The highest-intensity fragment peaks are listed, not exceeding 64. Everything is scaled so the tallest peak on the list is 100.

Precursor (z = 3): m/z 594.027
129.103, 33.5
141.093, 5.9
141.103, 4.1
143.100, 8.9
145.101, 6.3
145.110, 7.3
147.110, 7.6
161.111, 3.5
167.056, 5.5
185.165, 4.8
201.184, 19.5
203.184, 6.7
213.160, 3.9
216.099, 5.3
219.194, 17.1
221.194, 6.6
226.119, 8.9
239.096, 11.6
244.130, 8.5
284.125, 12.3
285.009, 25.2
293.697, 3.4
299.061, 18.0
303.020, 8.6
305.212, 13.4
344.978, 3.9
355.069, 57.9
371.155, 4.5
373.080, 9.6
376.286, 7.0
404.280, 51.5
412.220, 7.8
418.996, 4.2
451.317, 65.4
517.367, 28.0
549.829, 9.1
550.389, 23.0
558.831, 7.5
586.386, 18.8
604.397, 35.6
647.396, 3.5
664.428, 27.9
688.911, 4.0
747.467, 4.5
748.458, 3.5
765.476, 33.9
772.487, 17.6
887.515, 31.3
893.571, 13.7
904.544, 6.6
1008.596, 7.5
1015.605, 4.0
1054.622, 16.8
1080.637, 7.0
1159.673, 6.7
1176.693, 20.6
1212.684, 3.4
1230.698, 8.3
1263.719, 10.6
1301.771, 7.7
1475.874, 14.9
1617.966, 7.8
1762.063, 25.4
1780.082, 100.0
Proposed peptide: VLSPADK(+304.21)TNVK(+304.21)
Confidence in the match: 99%
Mods: an iTRAQ 8-plex tag on K7 and an iTRAQ 8-plex tag on K11 | Chemical formula: C65[13C]14H138N20[15N]2O23 | Calculated monoisotopic mass: 1779.0716 Da | Explained intensity: 34% | Backbone bonds with an ion: 5 of 10 | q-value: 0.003 | Organism: Homo sapiens
Peak assignments: 185.165 [a2], 213.160 [b2], 284.125 [int. PAD], 305.212 [intact tag], 371.155 [int. SPAD], 451.317 [y1], 549.829 [b8-H2O²⁺], 550.389 [y2], 558.831 [b8²⁺], 647.396 [y3-NH3], 664.428 [y3], 747.467 [y4-H2O], 765.476 [y4], 1015.605 [b7], 1212.684 [b9-H2O], 1230.698 [b9], 1780.082 [p]

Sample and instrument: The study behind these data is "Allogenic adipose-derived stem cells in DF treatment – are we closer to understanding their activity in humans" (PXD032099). The sample originates from Homo sapiens. The sample: material: wound scraping; clinical group: neuropathic diabetic foot ulcer. Digestion was done with trypsin. Acquisition was done on Q Exactive. Note that fragments of known charge are reported as if singly charged.